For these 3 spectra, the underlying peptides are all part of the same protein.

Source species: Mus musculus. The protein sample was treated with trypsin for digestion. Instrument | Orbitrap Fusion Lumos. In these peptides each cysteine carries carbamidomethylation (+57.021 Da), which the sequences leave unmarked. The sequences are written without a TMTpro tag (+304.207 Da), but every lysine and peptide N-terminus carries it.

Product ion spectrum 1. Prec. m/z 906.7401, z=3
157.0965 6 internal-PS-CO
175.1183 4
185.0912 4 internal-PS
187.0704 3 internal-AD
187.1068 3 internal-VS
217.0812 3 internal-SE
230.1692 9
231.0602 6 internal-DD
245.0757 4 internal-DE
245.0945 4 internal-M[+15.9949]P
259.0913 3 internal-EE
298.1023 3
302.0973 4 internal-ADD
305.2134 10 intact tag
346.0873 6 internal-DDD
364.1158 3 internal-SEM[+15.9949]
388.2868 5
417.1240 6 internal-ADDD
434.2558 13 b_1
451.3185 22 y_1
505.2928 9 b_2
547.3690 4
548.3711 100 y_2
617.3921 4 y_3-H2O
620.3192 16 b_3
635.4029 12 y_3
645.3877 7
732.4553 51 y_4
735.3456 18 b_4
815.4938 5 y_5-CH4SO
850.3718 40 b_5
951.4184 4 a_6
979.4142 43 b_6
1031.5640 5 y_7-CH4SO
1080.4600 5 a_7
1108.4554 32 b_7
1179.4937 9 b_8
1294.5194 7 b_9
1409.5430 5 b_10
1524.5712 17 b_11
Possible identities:
1. EADDDEEADDDVSEM[+15.9949]PSPK, 99%

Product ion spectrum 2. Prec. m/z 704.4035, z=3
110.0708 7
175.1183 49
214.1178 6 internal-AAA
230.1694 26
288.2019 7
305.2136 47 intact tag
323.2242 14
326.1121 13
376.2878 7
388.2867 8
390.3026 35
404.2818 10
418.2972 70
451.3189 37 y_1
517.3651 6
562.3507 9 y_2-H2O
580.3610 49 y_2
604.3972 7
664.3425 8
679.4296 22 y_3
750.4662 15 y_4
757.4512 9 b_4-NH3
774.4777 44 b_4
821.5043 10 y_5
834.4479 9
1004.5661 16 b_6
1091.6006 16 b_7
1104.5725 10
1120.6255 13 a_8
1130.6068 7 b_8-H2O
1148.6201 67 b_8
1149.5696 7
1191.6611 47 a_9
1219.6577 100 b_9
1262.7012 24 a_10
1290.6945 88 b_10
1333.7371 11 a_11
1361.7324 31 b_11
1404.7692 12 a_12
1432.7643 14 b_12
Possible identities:
1. RVVDTESGAAAAVEK, 99%

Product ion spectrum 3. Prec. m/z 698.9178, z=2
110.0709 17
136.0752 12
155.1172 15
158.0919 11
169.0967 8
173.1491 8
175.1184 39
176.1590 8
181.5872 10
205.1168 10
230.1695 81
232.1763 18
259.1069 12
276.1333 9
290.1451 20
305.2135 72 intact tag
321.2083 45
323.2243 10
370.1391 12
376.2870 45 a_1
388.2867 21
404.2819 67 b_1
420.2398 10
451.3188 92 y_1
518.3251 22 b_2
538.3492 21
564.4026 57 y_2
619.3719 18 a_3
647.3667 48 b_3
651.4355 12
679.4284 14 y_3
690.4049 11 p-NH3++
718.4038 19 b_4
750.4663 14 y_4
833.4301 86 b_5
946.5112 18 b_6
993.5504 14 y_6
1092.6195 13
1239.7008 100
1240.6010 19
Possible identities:
1. VNEADIK, 99%

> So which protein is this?
DNA (cytosine-5)-methyltransferase 1 (Dnmt1, P13864).